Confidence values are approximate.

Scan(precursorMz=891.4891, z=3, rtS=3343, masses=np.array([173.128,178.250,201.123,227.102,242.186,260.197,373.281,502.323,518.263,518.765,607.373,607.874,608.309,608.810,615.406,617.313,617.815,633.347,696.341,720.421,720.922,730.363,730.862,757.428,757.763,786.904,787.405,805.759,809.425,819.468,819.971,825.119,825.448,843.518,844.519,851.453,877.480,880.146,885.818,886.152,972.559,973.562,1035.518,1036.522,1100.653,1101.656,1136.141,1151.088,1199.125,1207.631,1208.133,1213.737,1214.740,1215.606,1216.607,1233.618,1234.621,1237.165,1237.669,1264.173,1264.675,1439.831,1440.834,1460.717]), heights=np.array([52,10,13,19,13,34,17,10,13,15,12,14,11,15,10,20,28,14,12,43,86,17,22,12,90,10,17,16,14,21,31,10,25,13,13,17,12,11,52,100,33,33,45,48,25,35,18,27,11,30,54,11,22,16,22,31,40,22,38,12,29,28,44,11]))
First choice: SISDHRLPEPTPEIKEEVLEILK
Confidence: very high
PTMs: none; Theoretical neutral mass: 2671.4432 Da; Mass error: +0.8 ppm; Bond coverage: 13 of 22; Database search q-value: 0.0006; Measured neutral mass: 2671.445 Da; Residues whose order the peaks leave open: S1-I2, S3-R6, P8-E9, P10-T11, P12-E13, E17-V18, L22-K23
Ion assignments:
m/z 173.128: a2
m/z 201.123: b2
m/z 242.186: y2-H2O
m/z 260.197: y2
m/z 373.281: y3
m/z 502.323: y4
m/z 518.263: b9^2+
m/z 518.765: b9^2+ iso1
m/z 607.373: y10^2+
m/z 607.874: y10^2+ iso1
m/z 608.309: b11-H2O^2+
m/z 608.810: b11-H2O^2+ iso1
m/z 615.406: y5
m/z 617.313: b11^2+
m/z 617.815: b11^2+ iso1
m/z 696.341: b6
m/z 720.421: y12^2+
m/z 730.363: b13^2+
m/z 730.862: b13^2+ iso1
m/z 786.904: b14^2+
m/z 787.405: b14^2+ iso1
m/z 809.425: b7
m/z 819.468: y14^2+
m/z 819.971: y14^2+ iso1
m/z 843.518: y7
m/z 844.519: y7 iso1
m/z 885.818: precursor-NH3^3+
m/z 886.152: precursor-NH3^3+ iso1
m/z 972.559: y8
m/z 973.562: y8 iso1
m/z 1035.518: b9
m/z 1036.522: b9 iso1
m/z 1100.653: y9
m/z 1213.737: y10
m/z 1215.606: b11-H2O
m/z 1216.607: b11-H2O iso1
m/z 1233.618: b11
m/z 1234.621: b11 iso1
m/z 1439.831: y12
m/z 1440.834: y12 iso1

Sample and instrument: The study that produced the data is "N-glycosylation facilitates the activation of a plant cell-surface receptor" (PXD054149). Sample: Arabidopsis thaliana. Protease for the digest: trypsin. Acquisition details: instrument Orbitrap Fusion Lumos, fragmentation HCD.